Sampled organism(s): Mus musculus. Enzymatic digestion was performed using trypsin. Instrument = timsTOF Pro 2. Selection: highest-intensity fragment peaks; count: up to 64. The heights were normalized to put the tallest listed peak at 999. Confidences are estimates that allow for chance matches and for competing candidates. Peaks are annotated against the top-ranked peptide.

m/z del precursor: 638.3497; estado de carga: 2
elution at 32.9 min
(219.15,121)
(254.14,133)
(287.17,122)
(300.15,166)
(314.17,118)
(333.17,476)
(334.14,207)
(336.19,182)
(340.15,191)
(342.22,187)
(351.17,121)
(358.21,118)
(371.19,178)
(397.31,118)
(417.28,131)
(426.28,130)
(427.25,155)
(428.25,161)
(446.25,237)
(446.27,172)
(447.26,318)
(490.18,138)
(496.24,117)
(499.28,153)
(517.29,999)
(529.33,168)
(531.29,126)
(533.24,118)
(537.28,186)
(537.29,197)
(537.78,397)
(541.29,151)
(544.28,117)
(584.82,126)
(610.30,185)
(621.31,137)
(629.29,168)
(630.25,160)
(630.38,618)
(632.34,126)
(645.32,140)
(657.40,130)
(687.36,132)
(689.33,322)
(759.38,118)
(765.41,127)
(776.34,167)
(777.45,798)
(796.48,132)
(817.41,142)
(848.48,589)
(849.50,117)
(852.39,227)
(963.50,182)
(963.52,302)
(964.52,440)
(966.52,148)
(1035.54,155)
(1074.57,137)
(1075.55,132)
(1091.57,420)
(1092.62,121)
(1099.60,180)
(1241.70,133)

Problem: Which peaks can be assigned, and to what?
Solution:
| m/z | ion |
|---|---|
| 333.17 | y3 +DAK |
| 446.25 | y4 +I |
| 517.29 | y5 +A |
| 630.38 | y6 +L |
| 777.45 | y7 +F |
| 848.48 | y8 +A |
| 963.52 | y9 +D |
| 1091.57 | y10 +Q |
| 428.25 | y4-H2O |
| 499.28 | y5-H2O |
| 537.29 | y10-H2O^2+ |
| 537.78 | y10-NH3^2+ |
| 629.29 | b6-NH3 |
| 300.15 | int. AID |
| 334.14 | int. DAF |
| 371.19 | int. AIDA |

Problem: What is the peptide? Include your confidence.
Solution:
1. ALQDAFLAIDAK - 0.99

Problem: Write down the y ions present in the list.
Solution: y3, y4, y5, y6, y7, y8, y9 and y10.